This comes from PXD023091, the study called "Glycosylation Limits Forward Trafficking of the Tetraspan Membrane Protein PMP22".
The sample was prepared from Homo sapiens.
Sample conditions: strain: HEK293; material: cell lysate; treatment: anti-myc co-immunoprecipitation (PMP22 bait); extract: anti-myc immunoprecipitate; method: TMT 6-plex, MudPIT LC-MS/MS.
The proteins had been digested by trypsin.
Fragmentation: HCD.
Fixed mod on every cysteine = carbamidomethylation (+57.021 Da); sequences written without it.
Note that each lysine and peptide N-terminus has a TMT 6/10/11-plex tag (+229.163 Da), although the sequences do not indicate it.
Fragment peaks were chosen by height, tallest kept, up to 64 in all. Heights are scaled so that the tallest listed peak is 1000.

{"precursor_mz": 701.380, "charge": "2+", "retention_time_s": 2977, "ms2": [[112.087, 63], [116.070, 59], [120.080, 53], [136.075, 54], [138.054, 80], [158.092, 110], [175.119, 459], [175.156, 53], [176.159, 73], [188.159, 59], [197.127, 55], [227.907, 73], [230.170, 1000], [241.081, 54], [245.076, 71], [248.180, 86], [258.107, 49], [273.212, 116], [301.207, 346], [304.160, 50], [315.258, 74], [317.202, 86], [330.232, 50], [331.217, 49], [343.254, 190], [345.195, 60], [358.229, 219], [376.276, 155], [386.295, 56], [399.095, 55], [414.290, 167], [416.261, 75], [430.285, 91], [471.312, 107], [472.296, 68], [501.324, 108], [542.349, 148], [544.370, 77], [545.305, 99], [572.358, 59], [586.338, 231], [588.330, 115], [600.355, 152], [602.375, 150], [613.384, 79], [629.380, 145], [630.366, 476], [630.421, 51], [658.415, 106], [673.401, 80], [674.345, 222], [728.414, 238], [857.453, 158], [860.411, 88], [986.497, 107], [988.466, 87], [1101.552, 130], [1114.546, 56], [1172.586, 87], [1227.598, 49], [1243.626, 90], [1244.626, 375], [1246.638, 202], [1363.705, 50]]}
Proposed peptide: AIQADEEQLR 99%
Taxon: Homo sapiens | Residues whose order the peaks leave open: none
Peak annotations: 112.087 [immonium R-NH3] | 158.092 [y1-NH3] | 175.119 [y1] | 230.170 [tag ion] | 273.212 [a1] | 301.207 [b1] | 386.295 [a2] | 414.290 [b2] | 416.261 [y3] | 542.349 [b3] | 545.305 [y4] | 613.384 [b4] | 674.345 [y5] | 728.414 [b5] | 857.453 [b6] | 860.411 [y7] | 986.497 [b7] | 988.466 [y8] | 1101.552 [y9] | 1114.546 [b8]